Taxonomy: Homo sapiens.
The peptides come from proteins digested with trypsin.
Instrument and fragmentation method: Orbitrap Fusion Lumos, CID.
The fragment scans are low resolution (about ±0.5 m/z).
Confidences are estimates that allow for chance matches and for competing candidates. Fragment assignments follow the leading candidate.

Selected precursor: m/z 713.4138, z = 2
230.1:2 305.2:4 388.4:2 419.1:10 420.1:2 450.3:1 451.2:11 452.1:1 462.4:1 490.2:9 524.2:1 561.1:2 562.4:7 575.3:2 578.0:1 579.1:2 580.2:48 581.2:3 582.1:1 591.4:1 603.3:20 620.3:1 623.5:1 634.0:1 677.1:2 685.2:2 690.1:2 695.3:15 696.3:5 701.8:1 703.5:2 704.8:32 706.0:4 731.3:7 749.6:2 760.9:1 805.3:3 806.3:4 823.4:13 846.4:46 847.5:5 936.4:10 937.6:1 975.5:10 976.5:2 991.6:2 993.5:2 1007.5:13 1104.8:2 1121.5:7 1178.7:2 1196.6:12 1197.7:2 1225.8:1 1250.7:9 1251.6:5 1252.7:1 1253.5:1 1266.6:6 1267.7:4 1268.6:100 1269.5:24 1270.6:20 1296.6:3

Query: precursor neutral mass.
The value is 1424.813 Da, the product of (m/z − 1.00728) and 2.

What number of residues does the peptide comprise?
Number of residues: 7.

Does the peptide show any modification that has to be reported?
Yes. The peptide carries the following: a TMTpro tag on the N-terminus and a TMTpro tag on K7.

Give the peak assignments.
- y1 +K[+304.2071], 451.2
- y2 +E, 580.2
- y3 +D, 695.3
- y4 +Q, 823.4
- y5 +L, 936.4
- y6 +A, 1007.5
- b1 +[+304.2071]-N, 419.1
- b2 +A, 490.2
- b3 +L, 603.3
- b4 +Q, 731.3
- b5 +D, 846.4
- b6 +E, 975.5
- y2-18, 562.4
- y4-18, 805.3
- y4-17, 806.3
- a3, 575.3
- p-18^2+, 704.8
- b1 M+1, 420.1
- y1 M+1, 452.1
- y2 M+1, 581.2
- y3 M+1, 696.3
- b5 M+1, 847.5
- y5 M+1, 937.6
- b6 M+1, 976.5

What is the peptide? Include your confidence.
[+304.2071]-NALQDEK[+304.2071]
Estimated confidence: 0.99
Alternative assignments: none found

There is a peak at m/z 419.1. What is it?
The ion at m/z 419.1 is b1, corresponding to the first residue (N), charge 1+.

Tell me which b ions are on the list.
b1, b2, b3, b4, b5 and b6.

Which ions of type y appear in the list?
y1, y2, y3, y4, y5 and y6.